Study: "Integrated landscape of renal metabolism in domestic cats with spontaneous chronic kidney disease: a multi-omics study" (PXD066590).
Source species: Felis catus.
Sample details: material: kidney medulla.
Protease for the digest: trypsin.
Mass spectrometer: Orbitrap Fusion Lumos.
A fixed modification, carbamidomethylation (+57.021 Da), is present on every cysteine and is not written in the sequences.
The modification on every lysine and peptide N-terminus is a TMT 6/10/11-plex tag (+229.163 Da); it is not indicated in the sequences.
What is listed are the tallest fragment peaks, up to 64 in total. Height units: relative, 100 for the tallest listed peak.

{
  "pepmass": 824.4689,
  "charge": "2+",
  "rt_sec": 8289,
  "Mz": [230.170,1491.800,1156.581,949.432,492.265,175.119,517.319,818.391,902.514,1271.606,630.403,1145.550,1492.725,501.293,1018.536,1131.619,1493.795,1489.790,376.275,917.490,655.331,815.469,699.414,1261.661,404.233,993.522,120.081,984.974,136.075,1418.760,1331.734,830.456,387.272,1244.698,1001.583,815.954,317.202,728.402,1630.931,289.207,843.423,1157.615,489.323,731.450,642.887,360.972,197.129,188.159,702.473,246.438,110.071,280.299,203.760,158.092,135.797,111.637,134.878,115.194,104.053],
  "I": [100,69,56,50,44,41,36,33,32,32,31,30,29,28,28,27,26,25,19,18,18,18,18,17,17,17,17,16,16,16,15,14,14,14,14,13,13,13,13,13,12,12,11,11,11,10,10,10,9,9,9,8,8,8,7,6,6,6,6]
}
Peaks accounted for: y1 (175.119), y3 (387.272), y8 (917.490), y9 (1018.536), y10 (1131.619), y11 (1244.698), y12 (1331.734), b1 (317.202), b2 (404.233), b3 (517.319), b4 (630.403), b5 (731.450), b7 (902.514), b8 (1001.583), b10 (1261.661), y1-NH3 (158.092), a1 (289.207), a3 (489.323), parent-H2O^2 (815.469), parent-NH3^2 (815.954), M immonium (104.053), whole tag (230.170)
Match: SSLLTGNVMELVR 99%
PTMs: only the fixed ones | Elemental formula: C68[13C]4H127N18[15N]O22S | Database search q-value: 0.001 | Protein: Fibrinogen alpha chain (FGA, A0ABI7Z0H7) | Precursor neutral mass: 1646.923 Da | Cleavage: one end was not made by the enzyme